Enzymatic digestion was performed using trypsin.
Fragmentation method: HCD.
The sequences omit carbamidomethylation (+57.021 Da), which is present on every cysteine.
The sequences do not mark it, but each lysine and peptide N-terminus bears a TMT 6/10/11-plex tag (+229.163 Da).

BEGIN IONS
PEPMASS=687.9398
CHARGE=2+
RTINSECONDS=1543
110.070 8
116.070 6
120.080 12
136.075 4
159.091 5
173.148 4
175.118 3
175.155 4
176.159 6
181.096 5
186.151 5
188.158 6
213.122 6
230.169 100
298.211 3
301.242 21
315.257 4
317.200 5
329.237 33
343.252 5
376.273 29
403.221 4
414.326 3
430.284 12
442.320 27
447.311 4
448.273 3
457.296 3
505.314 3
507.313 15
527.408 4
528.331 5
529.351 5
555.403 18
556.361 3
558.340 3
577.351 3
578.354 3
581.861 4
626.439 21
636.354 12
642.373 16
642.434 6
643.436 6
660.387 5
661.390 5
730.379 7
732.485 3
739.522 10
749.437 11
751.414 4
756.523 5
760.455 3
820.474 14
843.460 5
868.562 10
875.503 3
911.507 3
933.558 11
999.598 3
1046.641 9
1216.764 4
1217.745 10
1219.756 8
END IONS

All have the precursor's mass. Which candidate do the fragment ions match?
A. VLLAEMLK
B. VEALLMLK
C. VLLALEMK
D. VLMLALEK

The answer is C, VLLALEMK.

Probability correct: 99%
What each peak is:
  376.273 y1
  507.313 y2
  636.354 y3
  749.437 y4
  820.474 y5
  933.558 y6
  1046.641 y7
  329.237 b1
  442.320 b2
  555.403 b3
  626.439 b4
  739.522 b5
  868.562 b6
  999.598 b7
  301.242 a1
  414.326 a2
  527.408 a3
  298.211 internal LLA
  230.169 cleaved tag